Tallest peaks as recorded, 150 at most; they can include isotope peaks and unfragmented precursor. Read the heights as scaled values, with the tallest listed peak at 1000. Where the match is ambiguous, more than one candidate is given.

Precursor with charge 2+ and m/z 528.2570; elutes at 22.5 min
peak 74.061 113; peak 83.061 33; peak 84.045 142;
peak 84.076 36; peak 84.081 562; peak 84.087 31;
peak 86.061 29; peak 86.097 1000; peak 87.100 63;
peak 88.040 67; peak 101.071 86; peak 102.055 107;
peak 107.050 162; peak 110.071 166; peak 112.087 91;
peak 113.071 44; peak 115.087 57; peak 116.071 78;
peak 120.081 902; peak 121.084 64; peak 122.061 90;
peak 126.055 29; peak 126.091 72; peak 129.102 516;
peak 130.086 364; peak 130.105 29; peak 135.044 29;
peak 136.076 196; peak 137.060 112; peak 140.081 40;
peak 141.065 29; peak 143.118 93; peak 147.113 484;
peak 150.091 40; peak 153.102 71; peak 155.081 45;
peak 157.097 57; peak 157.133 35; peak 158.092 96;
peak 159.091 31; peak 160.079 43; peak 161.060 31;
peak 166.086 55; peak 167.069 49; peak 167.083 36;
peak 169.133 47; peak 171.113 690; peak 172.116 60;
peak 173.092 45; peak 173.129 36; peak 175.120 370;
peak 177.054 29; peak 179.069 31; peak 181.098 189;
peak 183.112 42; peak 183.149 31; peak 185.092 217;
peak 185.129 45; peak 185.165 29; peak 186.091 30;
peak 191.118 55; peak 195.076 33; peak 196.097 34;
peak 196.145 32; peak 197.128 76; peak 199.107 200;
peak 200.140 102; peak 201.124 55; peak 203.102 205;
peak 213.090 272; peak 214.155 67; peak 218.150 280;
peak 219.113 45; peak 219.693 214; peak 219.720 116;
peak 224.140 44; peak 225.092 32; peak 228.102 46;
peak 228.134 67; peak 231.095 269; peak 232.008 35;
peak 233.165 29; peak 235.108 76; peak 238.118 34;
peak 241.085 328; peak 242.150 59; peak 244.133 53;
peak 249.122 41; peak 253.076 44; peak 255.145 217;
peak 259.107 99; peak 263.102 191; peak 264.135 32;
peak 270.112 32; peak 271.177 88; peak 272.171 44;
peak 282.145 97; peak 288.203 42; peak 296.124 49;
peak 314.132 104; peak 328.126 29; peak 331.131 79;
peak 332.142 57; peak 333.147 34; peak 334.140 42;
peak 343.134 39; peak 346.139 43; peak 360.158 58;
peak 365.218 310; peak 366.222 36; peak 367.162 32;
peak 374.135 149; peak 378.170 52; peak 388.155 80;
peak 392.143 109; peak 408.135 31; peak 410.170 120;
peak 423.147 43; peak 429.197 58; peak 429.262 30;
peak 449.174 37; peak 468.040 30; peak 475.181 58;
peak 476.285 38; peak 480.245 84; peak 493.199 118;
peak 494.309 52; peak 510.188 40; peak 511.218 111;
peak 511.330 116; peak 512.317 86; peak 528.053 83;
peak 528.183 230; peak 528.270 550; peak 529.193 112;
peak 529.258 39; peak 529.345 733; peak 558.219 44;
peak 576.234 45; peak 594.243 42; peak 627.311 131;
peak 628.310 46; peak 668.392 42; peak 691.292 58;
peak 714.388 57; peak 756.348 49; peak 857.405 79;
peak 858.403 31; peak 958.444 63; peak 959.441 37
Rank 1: PTTEFDFAK
Estimated probability: 0.99
Calculated monoisotopic mass: 1054.4971 Da
Precursor error: +2.2 ppm
Matched intensity: 39%
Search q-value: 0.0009
Protein's organism: Saccharomyces cerevisiae
Observed mass: 1054.499 Da
Fragment matches: y1 147.11; y2 218.15; y3 365.22; y4 480.25; y5 627.31; y6 756.35; y7 857.41; y8 958.44; b2 199.11; b4 429.20; b6 691.29; y1-H2O 129.10; y1-NH3 130.09; y2-H2O 200.14; y2-NH3 201.12; b2-H2O 181.10; b3-H2O 282.15; a2 171.11; int. TTE-H2O 314.13; int. TTE 332.14; int. DFA 334.14; int. EFD-H2O 374.14; int. EFD 392.14; int. FDF 410.17; imm. T 74.06; imm. E-H2O 84.05; imm. K-NH3 84.08; imm. D 88.04; imm. E 102.06; imm. F 120.08; imm. F iso1 121.08; y1-H2O iso1 130.11; a2 iso1 172.12; y3 iso1 366.22; y5 iso1 628.31; y7 iso1 858.40; y8 iso1 959.44

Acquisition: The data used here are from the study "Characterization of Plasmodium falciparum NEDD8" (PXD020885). The specimen is from Saccharomyces cerevisiae. The sample: strain: BY4741; material: anti-HA immunoprecipitate of cell lysate; genotype: rub1 deletion expressing HA-tagged P. falciparum NEDD8; treatment: anti-HA immunoprecipitation; medium: YPD; extract: in-gel tryptic digest. The enzyme used for digestion was trypsin. The fragmentation method was HCD, and the measurements were made on Q Exactive HF.